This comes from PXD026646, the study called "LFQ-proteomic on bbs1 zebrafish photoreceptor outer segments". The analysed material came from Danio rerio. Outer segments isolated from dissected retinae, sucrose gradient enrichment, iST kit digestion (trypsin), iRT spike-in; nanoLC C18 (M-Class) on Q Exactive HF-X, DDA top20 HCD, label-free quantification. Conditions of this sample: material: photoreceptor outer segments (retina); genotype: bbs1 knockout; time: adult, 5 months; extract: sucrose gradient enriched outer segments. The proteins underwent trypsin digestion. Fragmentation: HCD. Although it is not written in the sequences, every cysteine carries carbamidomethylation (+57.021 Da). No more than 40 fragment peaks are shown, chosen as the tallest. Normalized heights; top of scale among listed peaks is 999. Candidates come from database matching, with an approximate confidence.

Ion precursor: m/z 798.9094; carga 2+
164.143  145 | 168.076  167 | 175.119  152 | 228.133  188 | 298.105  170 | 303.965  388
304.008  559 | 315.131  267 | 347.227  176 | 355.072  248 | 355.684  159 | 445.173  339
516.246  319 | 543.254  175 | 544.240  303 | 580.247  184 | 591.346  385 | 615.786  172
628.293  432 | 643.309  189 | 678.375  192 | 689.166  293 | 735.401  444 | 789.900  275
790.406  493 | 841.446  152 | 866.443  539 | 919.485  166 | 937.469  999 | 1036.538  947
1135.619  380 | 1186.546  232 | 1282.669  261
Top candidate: QGEFVVAMGSPFSLK
Match confidence: very high
Could also be: nothing close
Formula: C73H113N17O21S; Bonds covered: 9 of 14; Order taken from the database: Q1-E3, P11-F12, S13-K15
Explained peaks:
  347.227 y3+
  591.346 y5+
  678.375 y6+
  735.401 y7+
  866.443 y8+
  937.469 y9+
  1036.538 y10+
  1135.619 y11+
  1282.669 y12+
  315.131 b3+
  919.485 y9-H2O+
  168.076 b2-H2O+
  298.105 b3-NH3+
  445.173 b4-NH3+
  543.254 b5-H2O+
  544.240 b5-NH3+
  643.309 b6-NH3+
  789.900 p-H2O++
  790.406 p-NH3++